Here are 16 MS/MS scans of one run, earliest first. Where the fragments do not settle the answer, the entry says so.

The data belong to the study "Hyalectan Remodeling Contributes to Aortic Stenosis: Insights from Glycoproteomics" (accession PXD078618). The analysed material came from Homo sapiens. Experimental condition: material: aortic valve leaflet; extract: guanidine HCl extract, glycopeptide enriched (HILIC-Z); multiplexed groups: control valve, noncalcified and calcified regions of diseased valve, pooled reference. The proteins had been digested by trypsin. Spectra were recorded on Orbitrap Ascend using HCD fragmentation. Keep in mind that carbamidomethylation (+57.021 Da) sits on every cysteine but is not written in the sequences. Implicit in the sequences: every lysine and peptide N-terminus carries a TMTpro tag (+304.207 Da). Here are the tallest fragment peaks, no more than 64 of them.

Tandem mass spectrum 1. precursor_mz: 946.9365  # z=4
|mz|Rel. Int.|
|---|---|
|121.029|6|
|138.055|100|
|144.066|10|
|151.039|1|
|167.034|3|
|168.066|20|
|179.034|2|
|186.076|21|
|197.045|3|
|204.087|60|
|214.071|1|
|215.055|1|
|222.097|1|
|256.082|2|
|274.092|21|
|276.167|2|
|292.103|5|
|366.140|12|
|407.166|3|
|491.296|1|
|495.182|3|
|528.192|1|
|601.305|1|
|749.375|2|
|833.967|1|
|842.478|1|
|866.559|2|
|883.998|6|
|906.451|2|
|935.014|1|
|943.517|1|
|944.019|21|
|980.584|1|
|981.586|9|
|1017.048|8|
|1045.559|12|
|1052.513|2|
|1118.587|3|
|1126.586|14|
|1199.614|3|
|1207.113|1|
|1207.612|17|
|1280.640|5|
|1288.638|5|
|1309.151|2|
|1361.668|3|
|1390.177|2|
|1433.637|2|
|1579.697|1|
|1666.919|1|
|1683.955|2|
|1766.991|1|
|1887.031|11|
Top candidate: KEDALN[Glycan:HexNAc5Hex4Fuc1NeuAc1]ETR, good
PTMs: an N-glycan of composition HexNAc5Hex4Fuc1NeuAc1 on N6
Precursor error: +2.8 ppm
Share of listed intensity explained: 84%
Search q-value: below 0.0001
Taxon: Homo sapiens
Peak identities: ox HexNAc fragment at 138.055; ox HexNAc fragment at 144.066; ox HexNAc-2H2O at 168.066; ox HexNAc-H2O at 186.076; ox HexNAc at 204.087; ox NeuAc-H2O at 274.092; y2+ at 276.167; ox NeuAc at 292.103; ox HexHexNAc at 366.140; b3++ at 491.296; ox Hex2HexNAc at 528.192; Y0++ at 842.478; b2+ at 866.559; Y1++ at 944.019; b3+ at 981.586; Y1+Fuc++ at 1017.048; Y2++ at 1045.559; Y2+Fuc++ at 1118.587; Y3++ at 1126.586; Y4++ at 1207.612; Y5++ at 1288.638; Y0+ at 1683.955; Y1+ at 1887.031

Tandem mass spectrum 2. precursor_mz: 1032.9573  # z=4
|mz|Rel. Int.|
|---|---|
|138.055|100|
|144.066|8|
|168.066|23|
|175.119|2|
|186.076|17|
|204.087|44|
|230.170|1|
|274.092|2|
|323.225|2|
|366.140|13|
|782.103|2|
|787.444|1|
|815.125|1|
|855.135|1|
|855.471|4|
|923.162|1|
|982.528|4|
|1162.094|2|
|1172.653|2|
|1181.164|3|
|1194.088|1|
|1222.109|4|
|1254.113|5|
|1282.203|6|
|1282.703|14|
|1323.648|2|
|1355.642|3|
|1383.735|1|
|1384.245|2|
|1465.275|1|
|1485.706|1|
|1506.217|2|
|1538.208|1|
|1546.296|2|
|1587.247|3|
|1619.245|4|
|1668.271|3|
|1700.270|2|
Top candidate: unassigned

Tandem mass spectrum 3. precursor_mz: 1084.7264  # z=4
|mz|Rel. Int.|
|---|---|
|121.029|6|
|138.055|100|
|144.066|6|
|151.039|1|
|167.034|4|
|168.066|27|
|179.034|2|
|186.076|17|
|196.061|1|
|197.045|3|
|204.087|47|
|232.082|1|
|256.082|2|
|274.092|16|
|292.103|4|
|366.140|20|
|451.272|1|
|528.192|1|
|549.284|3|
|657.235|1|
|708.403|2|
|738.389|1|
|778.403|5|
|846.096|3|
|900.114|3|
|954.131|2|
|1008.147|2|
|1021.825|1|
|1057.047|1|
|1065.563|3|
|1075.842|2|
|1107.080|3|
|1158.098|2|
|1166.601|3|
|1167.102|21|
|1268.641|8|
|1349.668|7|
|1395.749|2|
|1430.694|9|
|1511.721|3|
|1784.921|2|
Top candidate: unknown

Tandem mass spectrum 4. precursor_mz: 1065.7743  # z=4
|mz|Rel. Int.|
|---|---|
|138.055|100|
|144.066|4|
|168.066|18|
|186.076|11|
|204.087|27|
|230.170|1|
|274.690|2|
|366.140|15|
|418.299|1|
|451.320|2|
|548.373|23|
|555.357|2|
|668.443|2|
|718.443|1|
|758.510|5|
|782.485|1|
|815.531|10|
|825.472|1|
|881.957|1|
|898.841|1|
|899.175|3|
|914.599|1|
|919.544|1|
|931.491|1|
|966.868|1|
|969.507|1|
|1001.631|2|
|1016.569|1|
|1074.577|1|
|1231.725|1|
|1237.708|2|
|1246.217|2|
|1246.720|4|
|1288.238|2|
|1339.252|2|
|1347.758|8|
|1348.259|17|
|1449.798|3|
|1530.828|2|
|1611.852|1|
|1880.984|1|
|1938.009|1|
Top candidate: LHINHNNLTESVGPLPK plus an N-glycan near 1769 Da; its composition is open, good
Peak identities: ox HexNAc fragment at 138.055; ox HexNAc fragment at 144.066; ox HexNAc-2H2O at 168.066; ox HexNAc-H2O at 186.076; ox HexNAc at 204.087; y2++ at 274.690; ox HexHexNAc at 366.140; b1+ at 418.299; y1+ at 451.320; y2+ at 548.373; b2+ at 555.357; b3+ at 668.443; y4+ at 758.510; b4+ at 782.485; y5+ at 815.531; Y1+++ at 898.841; Y1+++ isotope at 899.175; y6+ at 914.599; b5+ at 919.544; y7+ at 1001.631; b6-NH3+ at 1016.569; Y4+++ at 1074.577; y9+ at 1231.725; Y0++ at 1246.217; Y0++ isotope at 1246.720; Y1++ at 1347.758; Y1++ isotope at 1348.259

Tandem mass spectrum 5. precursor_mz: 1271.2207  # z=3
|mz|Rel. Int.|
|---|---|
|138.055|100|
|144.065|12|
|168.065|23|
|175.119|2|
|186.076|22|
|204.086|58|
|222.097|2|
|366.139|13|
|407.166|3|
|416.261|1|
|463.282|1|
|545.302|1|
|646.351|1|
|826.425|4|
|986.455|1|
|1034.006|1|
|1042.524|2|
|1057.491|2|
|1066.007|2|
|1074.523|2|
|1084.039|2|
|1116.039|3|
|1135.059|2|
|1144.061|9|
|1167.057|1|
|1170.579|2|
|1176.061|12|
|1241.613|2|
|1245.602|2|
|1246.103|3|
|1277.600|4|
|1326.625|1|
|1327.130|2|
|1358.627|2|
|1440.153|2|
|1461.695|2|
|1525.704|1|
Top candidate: GTFTDCALAN[Glycan:HexNAc5Hex4]M[Oxidation]TEQIR, good
PTMs: an N-glycan of composition HexNAc5Hex4 on N10 and oxidation on M11
Precursor error: +0.2 ppm
Share of listed intensity explained: 87%
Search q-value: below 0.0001
Taxon: Homo sapiens
Peak identities: ox HexNAc fragment at 138.055; ox HexNAc fragment at 144.065; ox HexNAc-2H2O at 168.065; y1+ at 175.119; ox HexNAc-H2O at 186.076; ox HexNAc at 204.086; ox HexHexNAc at 366.139; y3+ at 416.261; b2+ at 463.282; y4+ at 545.302; y5+ at 646.351; b5+ at 826.425; b6+ at 986.455; b7+ at 1057.491; y9-NH3+ at 1074.523; b8+ at 1170.579; Y1++ at 1176.061; b9+ at 1241.613; Y2++ at 1277.600; Y3++ at 1358.627

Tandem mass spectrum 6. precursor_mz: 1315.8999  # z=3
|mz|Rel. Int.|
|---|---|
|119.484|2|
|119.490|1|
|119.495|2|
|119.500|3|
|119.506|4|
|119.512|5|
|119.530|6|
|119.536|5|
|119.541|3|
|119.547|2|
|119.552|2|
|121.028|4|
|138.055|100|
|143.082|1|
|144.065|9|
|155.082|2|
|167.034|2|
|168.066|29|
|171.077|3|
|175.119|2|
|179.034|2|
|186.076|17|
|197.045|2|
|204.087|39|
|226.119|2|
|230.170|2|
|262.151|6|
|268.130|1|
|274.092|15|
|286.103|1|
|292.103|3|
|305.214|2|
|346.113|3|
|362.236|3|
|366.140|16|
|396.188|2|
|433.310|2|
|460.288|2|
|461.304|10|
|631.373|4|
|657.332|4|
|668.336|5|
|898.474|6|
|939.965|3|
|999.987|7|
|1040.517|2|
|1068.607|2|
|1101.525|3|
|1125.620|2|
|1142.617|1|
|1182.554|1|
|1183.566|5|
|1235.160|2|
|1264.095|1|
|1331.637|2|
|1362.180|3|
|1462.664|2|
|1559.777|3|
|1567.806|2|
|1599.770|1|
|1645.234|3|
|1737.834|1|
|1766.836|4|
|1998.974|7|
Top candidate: FENQTGFPPPDSR, glycosylated (about 2150 Da of glycan, composition uncertain), good
Peak identities: ox HexNAc fragment at 138.055; ox HexNAc fragment at 144.065; ox HexNAc-2H2O at 168.066; y1+ at 175.119; ox HexNAc-H2O at 186.076; ox HexNAc at 204.087; y2+ at 262.151; cleaved tag at 305.214; ox HexHexNAc at 366.140; y6+ at 668.336; Y1++ at 999.987; y10+ at 1101.525; Y3++ at 1182.554; Y1+ at 1998.974

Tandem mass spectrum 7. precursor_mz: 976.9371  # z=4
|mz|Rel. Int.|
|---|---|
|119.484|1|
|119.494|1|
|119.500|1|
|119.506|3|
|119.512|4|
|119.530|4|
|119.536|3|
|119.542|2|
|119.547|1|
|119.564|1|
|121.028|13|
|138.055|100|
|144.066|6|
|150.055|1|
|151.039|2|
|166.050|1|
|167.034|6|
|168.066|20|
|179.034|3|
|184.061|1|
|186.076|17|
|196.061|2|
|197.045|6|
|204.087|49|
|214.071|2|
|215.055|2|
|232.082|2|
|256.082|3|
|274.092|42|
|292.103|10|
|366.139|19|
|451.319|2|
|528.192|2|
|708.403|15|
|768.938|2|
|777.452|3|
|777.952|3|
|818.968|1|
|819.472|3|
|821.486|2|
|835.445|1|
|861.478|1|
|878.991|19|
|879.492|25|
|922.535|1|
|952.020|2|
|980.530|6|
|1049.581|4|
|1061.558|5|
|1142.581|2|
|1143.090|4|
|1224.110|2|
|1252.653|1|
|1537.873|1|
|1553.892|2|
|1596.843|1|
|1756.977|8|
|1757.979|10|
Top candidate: GGN[Glycan:HexNAc4Hex5Fuc1NeuAc2]VTLPCK, good
PTMs: an N-glycan of composition HexNAc4Hex5Fuc1NeuAc2 on N3
Precursor error: -0.1 ppm
Share of listed intensity explained: 81%
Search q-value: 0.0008
Taxon: Homo sapiens
Peak identities: ox HexNAc fragment at 138.055; ox HexNAc fragment at 144.066; ox HexNAc-2H2O at 168.066; ox HexNAc-H2O at 186.076; ox HexNAc at 204.087; ox NeuAc-H2O at 274.092; ox NeuAc at 292.103; ox HexHexNAc at 366.139; y1+ at 451.319; ox Hex2HexNAc at 528.192; y3+ at 708.403; Y0++ at 777.452; Y0++ isotope at 777.952; y4+ at 821.486; Y1++ at 878.991; Y1++ isotope at 879.492; y5+ at 922.535; Y1+Fuc++ at 952.020; Y2++ at 980.530; Y3++ at 1061.558; Y4++ at 1142.581; Y4++ isotope at 1143.090; Y0+ at 1553.892; Y1+ at 1756.977; Y1+ isotope at 1757.979

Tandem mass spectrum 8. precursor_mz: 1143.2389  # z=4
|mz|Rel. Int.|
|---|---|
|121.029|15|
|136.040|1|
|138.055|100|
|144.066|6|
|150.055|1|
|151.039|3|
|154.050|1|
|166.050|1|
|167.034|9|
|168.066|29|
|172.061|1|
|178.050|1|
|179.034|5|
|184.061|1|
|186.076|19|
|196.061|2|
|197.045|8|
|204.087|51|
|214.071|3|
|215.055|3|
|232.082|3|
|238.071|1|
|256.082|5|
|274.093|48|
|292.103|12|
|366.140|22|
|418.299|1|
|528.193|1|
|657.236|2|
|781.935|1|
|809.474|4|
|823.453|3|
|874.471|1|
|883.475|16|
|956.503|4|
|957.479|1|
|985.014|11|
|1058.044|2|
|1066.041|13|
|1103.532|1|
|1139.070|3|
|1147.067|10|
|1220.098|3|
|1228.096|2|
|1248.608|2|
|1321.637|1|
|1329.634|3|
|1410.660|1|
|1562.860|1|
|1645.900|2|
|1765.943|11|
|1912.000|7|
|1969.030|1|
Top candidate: LYLDHNN[Glycan:HexNAc5Hex6Fuc1NeuAc3]LTR, good
PTMs: an N-glycan of composition HexNAc5Hex6Fuc1NeuAc3 on N7
Precursor error: +3.2 ppm
Share of listed intensity explained: 81%
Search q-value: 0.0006
Taxon: Homo sapiens
Peak identities: ox HexNAc fragment at 138.055; ox HexNAc fragment at 144.066; ox HexNAc-2H2O at 168.066; ox HexNAc-H2O at 186.076; ox HexNAc at 204.087; ox NeuAc-H2O at 274.093; ox NeuAc at 292.103; ox HexHexNAc at 366.140; b1+ at 418.299; ox Hex2HexNAc at 528.193; ox HexHexNAcNeuAc at 657.236; Y0++ at 781.935; b4+ at 809.474; Y1++ at 883.475; Y1+Fuc++ at 956.503; Y2++ at 985.014; Y2+Fuc++ at 1058.044; Y3++ at 1066.041; Y4++ at 1147.067; Y5++ at 1228.096; Y0+ at 1562.860; Y1+ at 1765.943; Y1+Fuc+ at 1912.000; Y2+ at 1969.030

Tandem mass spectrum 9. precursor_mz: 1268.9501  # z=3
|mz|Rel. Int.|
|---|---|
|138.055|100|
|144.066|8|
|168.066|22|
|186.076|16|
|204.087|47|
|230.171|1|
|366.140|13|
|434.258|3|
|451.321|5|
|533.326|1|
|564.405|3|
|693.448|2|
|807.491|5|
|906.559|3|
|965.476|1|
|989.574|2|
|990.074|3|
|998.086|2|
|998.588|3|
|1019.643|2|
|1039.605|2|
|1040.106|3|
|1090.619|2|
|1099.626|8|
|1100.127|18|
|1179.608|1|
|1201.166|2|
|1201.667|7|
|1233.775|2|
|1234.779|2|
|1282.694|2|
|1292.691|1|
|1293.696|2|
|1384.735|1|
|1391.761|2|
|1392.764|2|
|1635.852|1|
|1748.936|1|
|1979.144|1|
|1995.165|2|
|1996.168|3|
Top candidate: EVNDTLLVNELK plus an N-glycan near 1810 Da; its composition is open, good
Peak identities: ox HexNAc fragment at 138.055; ox HexNAc fragment at 144.066; ox HexNAc-2H2O at 168.066; ox HexNAc-H2O at 186.076; ox HexNAc at 204.087; ox HexHexNAc at 366.140; b1+ at 434.258; y1+ at 451.321; b2+ at 533.326; y2+ at 564.405; y3+ at 693.448; y4+ at 807.491; y5+ at 906.559; Y0++ at 998.086; Y0++ isotope at 998.588; y6+ at 1019.643; Y1++ at 1099.626; Y1++ isotope at 1100.127; Y2++ at 1201.166; Y2++ isotope at 1201.667; y8+ at 1233.775; y8+ isotope at 1234.779; Y0+ at 1995.165; Y0+ isotope at 1996.168

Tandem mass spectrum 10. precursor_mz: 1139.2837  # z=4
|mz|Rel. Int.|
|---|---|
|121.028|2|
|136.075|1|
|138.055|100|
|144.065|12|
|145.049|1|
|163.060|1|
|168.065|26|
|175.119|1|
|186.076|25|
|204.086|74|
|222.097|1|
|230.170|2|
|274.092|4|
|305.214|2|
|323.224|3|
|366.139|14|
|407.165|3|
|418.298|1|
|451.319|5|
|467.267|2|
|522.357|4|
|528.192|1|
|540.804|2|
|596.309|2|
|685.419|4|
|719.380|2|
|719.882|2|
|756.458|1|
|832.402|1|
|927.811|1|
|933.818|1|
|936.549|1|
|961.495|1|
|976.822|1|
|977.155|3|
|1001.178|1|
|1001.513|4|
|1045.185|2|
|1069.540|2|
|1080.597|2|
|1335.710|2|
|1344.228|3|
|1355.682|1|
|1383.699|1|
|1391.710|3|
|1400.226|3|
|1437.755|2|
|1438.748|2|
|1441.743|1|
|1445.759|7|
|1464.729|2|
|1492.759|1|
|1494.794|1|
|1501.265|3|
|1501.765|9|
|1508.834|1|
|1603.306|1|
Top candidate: LGLSFNSISAVDNGSLANTPHLR carrying about 1867 Da of N-glycan of unsettled composition, good
Peak identities: ox HexNAc fragment at 138.055; ox HexNAc fragment at 144.065; ox HexNAc-2H2O at 168.065; y1+ at 175.119; ox HexNAc-H2O at 186.076; ox HexNAc at 204.086; cleaved tag at 305.214; ox HexHexNAc at 366.139; b1+ at 418.298; ox Hex2HexNAc at 528.192; y6-H2O+ at 719.380; b6+ at 936.549; Y0++ at 1344.228; Y1++ at 1445.759; y14+ at 1464.729; b12+ at 1508.834

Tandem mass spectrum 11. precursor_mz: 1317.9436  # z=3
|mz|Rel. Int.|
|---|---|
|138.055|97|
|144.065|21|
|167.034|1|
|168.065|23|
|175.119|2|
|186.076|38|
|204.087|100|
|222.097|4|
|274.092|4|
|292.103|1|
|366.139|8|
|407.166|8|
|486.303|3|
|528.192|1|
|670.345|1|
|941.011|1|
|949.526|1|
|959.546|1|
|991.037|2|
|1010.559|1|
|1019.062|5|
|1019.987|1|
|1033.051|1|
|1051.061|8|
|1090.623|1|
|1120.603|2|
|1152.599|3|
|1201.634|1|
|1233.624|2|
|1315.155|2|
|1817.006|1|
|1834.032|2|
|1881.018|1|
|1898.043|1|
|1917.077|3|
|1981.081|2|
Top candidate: M[Oxidation]IENGSLSFLPTLR carrying about 2054 Da of N-glycan of unsettled composition, good
Peak identities: ox HexNAc fragment at 138.055; ox HexNAc fragment at 144.065; ox HexNAc-2H2O at 168.065; y1+ at 175.119; ox HexNAc-H2O at 186.076; ox HexNAc at 204.087; ox HexHexNAc at 366.139; y4+ at 486.303; ox Hex2HexNAc at 528.192; Y0++ at 949.526; Y1++ at 1051.061; y10+ at 1090.623; b8+ at 1152.599; Y3++ at 1233.624; Y0+ at 1898.043

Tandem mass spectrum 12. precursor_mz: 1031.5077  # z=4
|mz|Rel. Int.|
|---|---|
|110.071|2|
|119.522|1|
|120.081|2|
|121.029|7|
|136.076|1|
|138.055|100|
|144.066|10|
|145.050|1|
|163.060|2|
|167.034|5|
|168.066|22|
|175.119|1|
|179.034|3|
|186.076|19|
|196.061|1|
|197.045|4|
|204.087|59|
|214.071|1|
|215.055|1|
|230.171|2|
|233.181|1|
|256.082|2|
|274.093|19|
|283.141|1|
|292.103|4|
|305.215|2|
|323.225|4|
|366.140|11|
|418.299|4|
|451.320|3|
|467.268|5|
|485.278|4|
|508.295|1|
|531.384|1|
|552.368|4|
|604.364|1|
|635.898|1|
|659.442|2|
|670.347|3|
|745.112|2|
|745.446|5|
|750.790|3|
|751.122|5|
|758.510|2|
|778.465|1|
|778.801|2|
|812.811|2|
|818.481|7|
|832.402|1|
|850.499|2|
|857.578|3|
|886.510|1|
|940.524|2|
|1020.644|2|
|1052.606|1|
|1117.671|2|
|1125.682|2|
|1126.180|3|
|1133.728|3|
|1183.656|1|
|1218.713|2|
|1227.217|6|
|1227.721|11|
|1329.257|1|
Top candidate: LLQVVYLHSNN[Glycan:HexNAc3Hex6NeuAc1]ITK, good
PTMs: an N-glycan of composition HexNAc3Hex6NeuAc1 on N11
Precursor error: +2.9 ppm
Share of listed intensity explained: 79%
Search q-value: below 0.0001
Taxon: Homo sapiens
Peak identities: immonium H at 110.071; immonium Y at 136.076; ox HexNAc fragment at 138.055; ox HexNAc fragment at 144.066; ox HexNAc-2H2O at 168.066; ox HexNAc-H2O at 186.076; ox HexNAc at 204.087; ox NeuAc-H2O at 274.093; ox NeuAc at 292.103; cleaved tag at 305.215; ox HexHexNAc at 366.140; b1+ at 418.299; y1+ at 451.320; b2+ at 531.384; y2+ at 552.368; b8++ at 635.898; b3+ at 659.442; Y0+++ at 750.790; Y0+++ isotope at 751.122; b4+ at 758.510; Y1+++ at 818.481; b5+ at 857.578; b6+ at 1020.644; Y0++ at 1125.682; Y0++ isotope at 1126.180; b7+ at 1133.728; Y1++ at 1227.217; Y1++ isotope at 1227.721

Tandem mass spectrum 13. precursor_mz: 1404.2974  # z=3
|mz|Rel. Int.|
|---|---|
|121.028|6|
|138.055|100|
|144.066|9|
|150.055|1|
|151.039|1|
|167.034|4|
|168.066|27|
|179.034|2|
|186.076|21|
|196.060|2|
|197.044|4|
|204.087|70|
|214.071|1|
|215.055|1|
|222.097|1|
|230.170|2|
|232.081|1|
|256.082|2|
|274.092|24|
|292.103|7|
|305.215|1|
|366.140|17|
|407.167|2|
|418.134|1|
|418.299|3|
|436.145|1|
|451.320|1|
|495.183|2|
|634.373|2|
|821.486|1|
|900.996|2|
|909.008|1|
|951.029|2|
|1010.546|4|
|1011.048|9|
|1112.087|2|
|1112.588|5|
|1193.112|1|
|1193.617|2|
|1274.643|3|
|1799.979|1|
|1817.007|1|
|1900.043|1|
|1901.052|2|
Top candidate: no peptide assigned

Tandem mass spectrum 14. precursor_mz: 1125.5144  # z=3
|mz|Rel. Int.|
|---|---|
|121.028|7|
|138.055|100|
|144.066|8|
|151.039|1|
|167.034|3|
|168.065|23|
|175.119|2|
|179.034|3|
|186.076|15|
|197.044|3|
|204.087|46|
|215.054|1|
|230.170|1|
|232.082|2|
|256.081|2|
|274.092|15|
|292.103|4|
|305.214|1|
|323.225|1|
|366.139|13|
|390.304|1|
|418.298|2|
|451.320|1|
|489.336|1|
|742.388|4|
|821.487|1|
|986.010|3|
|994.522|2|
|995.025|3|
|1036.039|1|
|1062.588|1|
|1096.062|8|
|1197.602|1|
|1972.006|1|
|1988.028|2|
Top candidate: LAN[Glycan:HexNAc3Hex3NeuAc1]LTQGEDQYYLR, good
PTMs: an N-glycan of composition HexNAc3Hex3NeuAc1 on N3
Precursor error: -1.2 ppm
Share of listed intensity explained: 88%
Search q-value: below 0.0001
Taxon: Homo sapiens
Peak identities: ox HexNAc fragment at 138.055; ox HexNAc fragment at 144.066; ox HexNAc-2H2O at 168.065; y1+ at 175.119; ox HexNAc-H2O at 186.076; ox HexNAc at 204.087; ox NeuAc-H2O at 274.092; ox NeuAc at 292.103; cleaved tag at 305.214; ox HexHexNAc at 366.139; a1+ at 390.304; b1+ at 418.298; b2+ at 489.336; y5+ at 742.388; Y0++ at 994.522; Y0++ isotope at 995.025; Y1++ at 1096.062; Y2++ at 1197.602; Y0+ at 1988.028

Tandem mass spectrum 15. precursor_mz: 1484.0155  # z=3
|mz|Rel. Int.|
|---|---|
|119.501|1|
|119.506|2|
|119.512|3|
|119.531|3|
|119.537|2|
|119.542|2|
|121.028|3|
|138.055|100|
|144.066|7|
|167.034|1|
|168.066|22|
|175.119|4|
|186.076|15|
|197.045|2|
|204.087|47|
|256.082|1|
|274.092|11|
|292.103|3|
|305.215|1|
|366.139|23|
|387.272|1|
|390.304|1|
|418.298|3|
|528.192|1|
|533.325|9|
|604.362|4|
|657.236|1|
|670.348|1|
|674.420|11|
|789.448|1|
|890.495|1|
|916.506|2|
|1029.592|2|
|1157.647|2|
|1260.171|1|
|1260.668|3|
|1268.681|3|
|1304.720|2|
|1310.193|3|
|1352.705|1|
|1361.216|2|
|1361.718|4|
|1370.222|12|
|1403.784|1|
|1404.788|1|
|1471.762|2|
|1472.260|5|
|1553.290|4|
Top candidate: LDAPTNLQFVN[Glycan:HexNAc4Hex5NeuAc1]ETDSTVLVR, good
PTMs: an N-glycan of composition HexNAc4Hex5NeuAc1 on N11
Precursor error: -0.6 ppm
Share of listed intensity explained: 90%
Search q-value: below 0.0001
Taxon: Homo sapiens
Peak identities: ox HexNAc fragment at 138.055; ox HexNAc fragment at 144.066; ox HexNAc-2H2O at 168.066; y1+ at 175.119; ox HexNAc-H2O at 186.076; ox HexNAc at 204.087; ox NeuAc-H2O at 274.092; ox NeuAc at 292.103; cleaved tag at 305.215; ox HexHexNAc at 366.139; y3+ at 387.272; a1+ at 390.304; b1+ at 418.298; ox Hex2HexNAc at 528.192; b2+ at 533.325; b3+ at 604.362; ox HexHexNAcNeuAc at 657.236; y6+ at 674.420; y7+ at 789.448; y8+ at 890.495; b6+ at 916.506; b7+ at 1029.592; b8+ at 1157.647; Y0++ at 1268.681; b9+ at 1304.720; y12-H2O+ at 1361.718; Y1++ at 1370.222; b10+ at 1403.784; b10+ isotope at 1404.788; Y2++ at 1471.762; Y2++ isotope at 1472.260

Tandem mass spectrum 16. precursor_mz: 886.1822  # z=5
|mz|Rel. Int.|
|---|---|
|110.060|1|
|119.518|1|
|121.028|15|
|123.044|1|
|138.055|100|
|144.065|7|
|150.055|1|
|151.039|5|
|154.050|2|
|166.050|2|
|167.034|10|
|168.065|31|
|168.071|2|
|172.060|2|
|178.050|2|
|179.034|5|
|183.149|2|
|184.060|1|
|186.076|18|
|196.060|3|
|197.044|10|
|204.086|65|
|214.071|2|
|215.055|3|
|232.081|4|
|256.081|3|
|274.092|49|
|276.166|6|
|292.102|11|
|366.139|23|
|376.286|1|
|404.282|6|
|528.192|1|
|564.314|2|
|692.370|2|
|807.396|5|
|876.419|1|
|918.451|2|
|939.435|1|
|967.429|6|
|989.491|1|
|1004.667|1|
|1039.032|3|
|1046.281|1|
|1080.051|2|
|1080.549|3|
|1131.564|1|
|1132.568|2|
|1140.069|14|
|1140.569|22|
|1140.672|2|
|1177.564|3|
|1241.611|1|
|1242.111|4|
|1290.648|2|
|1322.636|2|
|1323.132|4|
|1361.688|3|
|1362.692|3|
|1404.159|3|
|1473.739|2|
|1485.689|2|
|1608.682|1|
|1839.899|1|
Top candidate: VCQDCPLLAPLNDTR plus an N-glycan near 2351 Da; its composition is open, good
Peak identities: ox HexNAc fragment at 138.055; ox HexNAc fragment at 144.065; ox HexNAc-2H2O at 168.065; ox HexNAc-H2O at 186.076; ox HexNAc at 204.086; y2+ at 276.166; ox HexHexNAc at 366.139; a1+ at 376.286; b1+ at 404.282; ox Hex2HexNAc at 528.192; b2+ at 564.314; b3+ at 692.370; b4+ at 807.396; a5+ at 939.435; b5+ at 967.429; Y1++ at 1140.069; Y1++ isotope at 1140.569; b7+ at 1177.564; Y2++ at 1241.611; b8+ at 1290.648; Y3++ at 1322.636; Y3++ isotope at 1323.132; b9+ at 1361.688; b9+ isotope at 1362.692